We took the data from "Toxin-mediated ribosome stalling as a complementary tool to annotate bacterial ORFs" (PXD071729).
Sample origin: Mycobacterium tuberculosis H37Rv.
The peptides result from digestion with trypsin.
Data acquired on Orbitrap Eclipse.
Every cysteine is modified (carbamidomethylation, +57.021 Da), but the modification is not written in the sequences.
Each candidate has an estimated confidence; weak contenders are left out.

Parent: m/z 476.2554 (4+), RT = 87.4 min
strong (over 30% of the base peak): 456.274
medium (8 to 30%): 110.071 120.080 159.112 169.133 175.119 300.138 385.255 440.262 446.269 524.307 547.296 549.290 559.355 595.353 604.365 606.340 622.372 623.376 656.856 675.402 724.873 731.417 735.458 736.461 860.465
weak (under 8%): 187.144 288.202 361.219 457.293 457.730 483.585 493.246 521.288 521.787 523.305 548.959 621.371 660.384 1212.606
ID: ASVPVHVNTHEALWVSR [99%]
PTMs: none | Chemical formula: C85H132N26O24 | Error: +0.9 ppm | Intensity explained: 25% | Bond coverage: 9 of 16 | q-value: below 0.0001 | Organism: Mycobacterium tuberculosis | Observed mass: 1900.992 Da
Peak annotations:
mz,ion
110.07,imm H
175.12,y1
361.22,y3
483.59,y12+++
547.30,y4
548.96,y14+++
549.29,y14+++ iso1
660.38,y5
724.87,y12++
731.42,y6
860.47,y7
1212.61,y10